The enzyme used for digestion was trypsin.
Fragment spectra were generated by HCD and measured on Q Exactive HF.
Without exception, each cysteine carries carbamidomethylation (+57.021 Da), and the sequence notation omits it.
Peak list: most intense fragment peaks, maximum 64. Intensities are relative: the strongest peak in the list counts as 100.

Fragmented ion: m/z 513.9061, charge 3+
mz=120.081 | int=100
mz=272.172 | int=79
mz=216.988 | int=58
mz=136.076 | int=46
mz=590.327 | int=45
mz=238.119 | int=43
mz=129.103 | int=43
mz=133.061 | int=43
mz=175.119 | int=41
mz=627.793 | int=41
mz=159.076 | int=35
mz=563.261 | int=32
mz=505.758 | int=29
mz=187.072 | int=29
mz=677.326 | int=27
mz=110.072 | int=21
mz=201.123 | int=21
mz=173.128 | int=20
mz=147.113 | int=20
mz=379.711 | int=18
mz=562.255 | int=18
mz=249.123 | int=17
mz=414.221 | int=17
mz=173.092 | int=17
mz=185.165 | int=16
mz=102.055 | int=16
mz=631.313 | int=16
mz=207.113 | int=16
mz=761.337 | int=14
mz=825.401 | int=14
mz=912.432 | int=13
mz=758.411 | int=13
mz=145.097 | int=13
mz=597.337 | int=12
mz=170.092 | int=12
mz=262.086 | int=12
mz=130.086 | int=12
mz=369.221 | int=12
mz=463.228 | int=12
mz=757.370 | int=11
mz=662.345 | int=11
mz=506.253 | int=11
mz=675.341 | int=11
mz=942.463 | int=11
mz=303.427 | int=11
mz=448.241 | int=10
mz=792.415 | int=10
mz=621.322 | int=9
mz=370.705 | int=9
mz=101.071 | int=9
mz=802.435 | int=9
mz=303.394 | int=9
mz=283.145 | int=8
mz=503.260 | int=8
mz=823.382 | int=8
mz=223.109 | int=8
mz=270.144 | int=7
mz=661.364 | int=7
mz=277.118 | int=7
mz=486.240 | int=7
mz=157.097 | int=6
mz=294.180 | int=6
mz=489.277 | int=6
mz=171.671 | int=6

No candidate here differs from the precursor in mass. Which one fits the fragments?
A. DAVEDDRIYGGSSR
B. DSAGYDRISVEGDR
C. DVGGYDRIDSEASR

A. The matched b and y ions number 8 for A, 1 for B and 1 for C.

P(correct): 99%
Explained peaks: 175.12 is y1, 463.23 is y5, 448.24 is y8^2+, 505.76 is y9^2+, 563.26 is y10^2+, 627.79 is y11^2+, 677.33 is y12^2+, 187.07 is b2, 223.11 is y5-18^2+, 159.08 is a2, 102.06 is immonium E, 136.08 is immonium Y